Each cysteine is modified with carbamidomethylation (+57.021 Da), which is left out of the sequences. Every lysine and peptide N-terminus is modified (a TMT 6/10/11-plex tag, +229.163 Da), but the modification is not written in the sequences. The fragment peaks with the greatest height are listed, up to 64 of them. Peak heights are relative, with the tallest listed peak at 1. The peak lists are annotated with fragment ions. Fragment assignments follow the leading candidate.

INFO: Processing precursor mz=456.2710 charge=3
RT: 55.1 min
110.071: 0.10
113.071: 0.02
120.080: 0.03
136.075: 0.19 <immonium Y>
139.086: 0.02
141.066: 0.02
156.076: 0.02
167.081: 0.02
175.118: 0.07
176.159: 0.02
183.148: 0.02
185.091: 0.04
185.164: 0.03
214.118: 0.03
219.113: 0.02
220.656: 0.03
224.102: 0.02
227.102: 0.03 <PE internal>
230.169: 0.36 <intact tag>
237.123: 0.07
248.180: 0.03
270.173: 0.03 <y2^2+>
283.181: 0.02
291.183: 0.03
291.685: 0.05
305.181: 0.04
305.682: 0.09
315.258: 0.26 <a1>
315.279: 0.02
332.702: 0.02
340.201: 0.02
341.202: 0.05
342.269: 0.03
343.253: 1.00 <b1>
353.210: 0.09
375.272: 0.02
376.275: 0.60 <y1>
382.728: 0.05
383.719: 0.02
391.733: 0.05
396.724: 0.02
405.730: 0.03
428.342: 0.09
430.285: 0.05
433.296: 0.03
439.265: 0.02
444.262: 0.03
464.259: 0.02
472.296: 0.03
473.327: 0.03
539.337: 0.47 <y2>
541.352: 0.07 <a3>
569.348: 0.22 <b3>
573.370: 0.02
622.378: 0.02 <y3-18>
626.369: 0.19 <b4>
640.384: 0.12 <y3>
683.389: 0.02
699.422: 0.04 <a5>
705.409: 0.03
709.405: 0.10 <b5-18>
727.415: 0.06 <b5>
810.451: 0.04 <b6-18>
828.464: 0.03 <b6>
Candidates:
* LPEGTTYK (99%)
Elemental formula: C57[13C]8H105N11[15N]2O18
Precursor error: +0.2 ppm
Backbone bonds with an ion: 6 of 7
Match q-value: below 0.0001
Species: Felis catus
Precursor neutral mass: 1365.791 Da
Order not fixed by the main ion series: P2-E3

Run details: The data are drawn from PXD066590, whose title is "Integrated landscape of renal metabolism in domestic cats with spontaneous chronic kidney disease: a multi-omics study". The biological source of the sample is Felis catus. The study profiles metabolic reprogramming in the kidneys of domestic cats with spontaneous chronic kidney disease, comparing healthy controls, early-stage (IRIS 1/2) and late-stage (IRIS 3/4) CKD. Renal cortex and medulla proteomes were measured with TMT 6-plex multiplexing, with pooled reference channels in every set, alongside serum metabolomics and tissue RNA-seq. Cleaved with trypsin. What were the spectra measured on? Orbitrap Fusion Lumos.